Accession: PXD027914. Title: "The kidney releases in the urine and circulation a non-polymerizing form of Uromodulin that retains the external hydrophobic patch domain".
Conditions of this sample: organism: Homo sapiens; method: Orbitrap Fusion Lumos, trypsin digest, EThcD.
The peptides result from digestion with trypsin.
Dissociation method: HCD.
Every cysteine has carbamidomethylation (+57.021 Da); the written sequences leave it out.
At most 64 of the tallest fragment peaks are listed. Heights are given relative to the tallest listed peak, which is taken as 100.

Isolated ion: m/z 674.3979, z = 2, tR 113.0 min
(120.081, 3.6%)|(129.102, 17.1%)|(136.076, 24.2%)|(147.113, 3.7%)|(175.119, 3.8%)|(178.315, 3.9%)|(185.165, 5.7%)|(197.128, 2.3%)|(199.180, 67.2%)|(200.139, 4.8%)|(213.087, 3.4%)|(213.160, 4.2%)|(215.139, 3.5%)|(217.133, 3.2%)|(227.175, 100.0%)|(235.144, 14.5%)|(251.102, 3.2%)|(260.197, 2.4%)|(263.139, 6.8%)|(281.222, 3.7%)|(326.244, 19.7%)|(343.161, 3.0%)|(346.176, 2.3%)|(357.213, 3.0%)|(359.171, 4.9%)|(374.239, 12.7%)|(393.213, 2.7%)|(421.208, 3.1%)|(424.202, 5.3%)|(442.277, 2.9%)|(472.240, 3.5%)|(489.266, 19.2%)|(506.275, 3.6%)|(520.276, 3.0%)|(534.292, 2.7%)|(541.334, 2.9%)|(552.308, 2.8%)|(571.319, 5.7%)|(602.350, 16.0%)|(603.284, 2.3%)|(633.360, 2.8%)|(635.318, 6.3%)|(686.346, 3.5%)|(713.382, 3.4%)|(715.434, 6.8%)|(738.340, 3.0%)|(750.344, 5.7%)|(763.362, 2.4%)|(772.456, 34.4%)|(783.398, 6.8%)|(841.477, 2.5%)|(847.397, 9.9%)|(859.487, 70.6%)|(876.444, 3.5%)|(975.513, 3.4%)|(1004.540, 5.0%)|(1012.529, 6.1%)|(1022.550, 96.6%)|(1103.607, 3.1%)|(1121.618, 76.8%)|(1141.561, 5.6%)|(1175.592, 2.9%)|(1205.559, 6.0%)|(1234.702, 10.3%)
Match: ILVYSGLIDNLK
Match probability: 0.99
Molecular formula: C63H106N14O18
Calculated monoisotopic mass: 1346.7810 Da
Cleavages seen: 11 of 11
Fragment annotation: 227.175 = b_2; 1022.550 = y_9; 1121.618 = y_10; 859.487 = y_8; 199.180 = a_2; 772.456 = y_7; 136.076 = Imm-Y; 326.244 = b_3; 489.266 = y_4; 129.102 = y_1-H2O; 602.350 = y_5; 235.144 = internal VY-CO; 374.239 = y_3; 1234.702 = y_11; 715.434 = y_6; 263.139 = internal VY; 185.165 = internal LV-CO; 1004.540 = y_9-H2O; 213.160 = internal LV; 147.113 = y_1; 472.240 = y_4-NH3; 251.102 = internal YS; 421.208 = internal YSGL; 1103.607 = y_10-H2O; 343.161 = internal IDN; 357.213 = y_3-NH3; 552.308 = y_10-H2O++; 633.360 = b_6; 841.477 = y_8-H2O; 260.197 = y_2
Probably co-isolated: IKGLELGADDYLAKPFNPDELM[+15.9949]AR/4 at m/z 673.85, with 175.119 = y_1; 506.275 = y_4; 541.334 = b_5; 635.318 = y_5; 750.344 = y_6; 847.397 = y_7; 1012.529 = b_10; 1175.592 = b_11; 1205.559 = y_10